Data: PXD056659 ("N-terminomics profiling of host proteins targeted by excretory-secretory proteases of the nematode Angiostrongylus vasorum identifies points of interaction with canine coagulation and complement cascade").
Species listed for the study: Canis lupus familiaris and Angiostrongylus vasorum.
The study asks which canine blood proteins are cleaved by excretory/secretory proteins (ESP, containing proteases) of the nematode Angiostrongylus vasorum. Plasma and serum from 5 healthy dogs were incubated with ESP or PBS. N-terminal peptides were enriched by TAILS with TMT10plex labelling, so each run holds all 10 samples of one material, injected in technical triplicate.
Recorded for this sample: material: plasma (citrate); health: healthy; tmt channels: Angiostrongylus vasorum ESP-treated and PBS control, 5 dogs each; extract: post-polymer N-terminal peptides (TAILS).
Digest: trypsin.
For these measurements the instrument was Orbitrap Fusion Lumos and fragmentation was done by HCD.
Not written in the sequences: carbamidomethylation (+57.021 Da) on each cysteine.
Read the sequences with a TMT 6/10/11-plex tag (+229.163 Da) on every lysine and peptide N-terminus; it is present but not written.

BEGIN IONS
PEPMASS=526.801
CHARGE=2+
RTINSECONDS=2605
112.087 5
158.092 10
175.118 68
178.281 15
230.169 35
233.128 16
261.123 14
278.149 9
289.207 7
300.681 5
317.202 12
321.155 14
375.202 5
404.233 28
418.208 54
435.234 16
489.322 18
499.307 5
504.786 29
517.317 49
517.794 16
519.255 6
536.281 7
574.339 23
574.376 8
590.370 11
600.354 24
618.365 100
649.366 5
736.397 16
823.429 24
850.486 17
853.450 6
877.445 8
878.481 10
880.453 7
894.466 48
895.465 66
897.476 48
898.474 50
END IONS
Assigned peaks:
- y1 +R, 175.118
- y3 +PY, 435.234
- y4 +T, 536.281
- y5 +I, 649.366
- y6 +S, 736.397
- b1 +S, 317.202
- b2 +S, 404.233
- b3 +I, 517.317
- b4 +T, 618.365
- b6 +PY, 878.481
- y1-NH3, 158.092
- y2-NH3, 321.155
- y3-NH3, 418.208
- y4-NH3, 519.255
- b3-H2O, 499.307
- b4-H2O, 600.354
- a1, 289.207
- a3, 489.322
- a4, 590.370
- a6, 850.486
- parent-H2O++, 517.794
- int PY-CO, 233.128
- int PY, 261.123
- imm. R-NH3, 112.087
- intact tag, 230.169
Best match: SSITPYR 0.98
Chemical formula: C44[13C]4H78N11[15N]O14; Theoretical neutral mass: 1051.5865 Da; Matched intensity: 62%; Bonds covered: 5 of 6; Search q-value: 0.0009; Measured neutral mass: 1051.587 Da